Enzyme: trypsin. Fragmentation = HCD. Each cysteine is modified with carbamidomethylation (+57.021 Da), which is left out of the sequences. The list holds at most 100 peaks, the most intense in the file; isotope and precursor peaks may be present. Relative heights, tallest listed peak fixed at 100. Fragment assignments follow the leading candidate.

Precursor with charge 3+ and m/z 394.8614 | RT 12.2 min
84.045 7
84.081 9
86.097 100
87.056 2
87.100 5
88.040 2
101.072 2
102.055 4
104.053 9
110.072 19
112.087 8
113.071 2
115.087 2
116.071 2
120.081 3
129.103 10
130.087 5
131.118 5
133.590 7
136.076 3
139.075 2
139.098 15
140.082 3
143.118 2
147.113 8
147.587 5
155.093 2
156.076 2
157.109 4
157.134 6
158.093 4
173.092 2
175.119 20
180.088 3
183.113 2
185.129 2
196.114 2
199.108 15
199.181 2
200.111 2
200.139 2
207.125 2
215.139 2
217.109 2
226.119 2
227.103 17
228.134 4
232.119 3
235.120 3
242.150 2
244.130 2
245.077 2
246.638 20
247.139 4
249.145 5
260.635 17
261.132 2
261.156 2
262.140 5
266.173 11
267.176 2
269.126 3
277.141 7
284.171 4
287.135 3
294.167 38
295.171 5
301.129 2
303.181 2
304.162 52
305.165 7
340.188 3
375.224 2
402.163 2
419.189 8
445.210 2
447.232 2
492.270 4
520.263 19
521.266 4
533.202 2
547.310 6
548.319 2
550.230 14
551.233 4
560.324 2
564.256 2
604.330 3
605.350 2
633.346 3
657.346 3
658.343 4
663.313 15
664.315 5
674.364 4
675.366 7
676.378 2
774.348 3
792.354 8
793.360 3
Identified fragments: 84.045 [immonium E-H2O] | 86.097 [immonium L/I] | 87.100 [immonium L/I 13C] | 88.040 [immonium D] | 102.055 [immonium E] | 104.053 [immonium M] | 110.072 [immonium H] | 112.087 [immonium R-NH3] | 139.075 [b2-NH3++] | 147.587 [b2++] | 157.109 [y1-H2O] | 158.093 [y1-NH3] | 175.119 [y1] | 196.114 [b3++] | 199.108 [internal-PE-CO] | 200.111 [internal-PE-CO 13C] | 207.125 [internal-HP-CO] | 227.103 [internal-PE] | 235.120 [internal-HP] | 245.077 [internal-DE] | 260.635 [b4++] | 266.173 [a2] | 267.176 [a2 13C] | 277.141 [b2-NH3] | 287.135 [y2-NH3] | 294.167 [b2] | 295.171 [b2 13C] | 304.162 [y2] | 305.165 [y2 13C] | 340.188 [internal-PEI] | 402.163 [y3-NH3] | 419.189 [y3] | 445.210 [y7++] | 492.270 [a4] | 520.263 [b4] | 521.266 [b4 13C] | 533.202 [y4-NH3] | 550.230 [y4] | 551.233 [y4 13C] | 605.350 [a5] | 633.346 [b5] | 663.313 [y5] | 664.315 [y5 13C] | 774.348 [y6-H2O] | 792.354 [y6] | 793.360 [y6 13C]
Assignment: RHPEIMDER
Match confidence: almost certain
Formula: C48H79N17O16S
Calculated mass: 1181.5611 Da
Matched intensity: 70%
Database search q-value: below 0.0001
Stretches of unproven order: R1-H2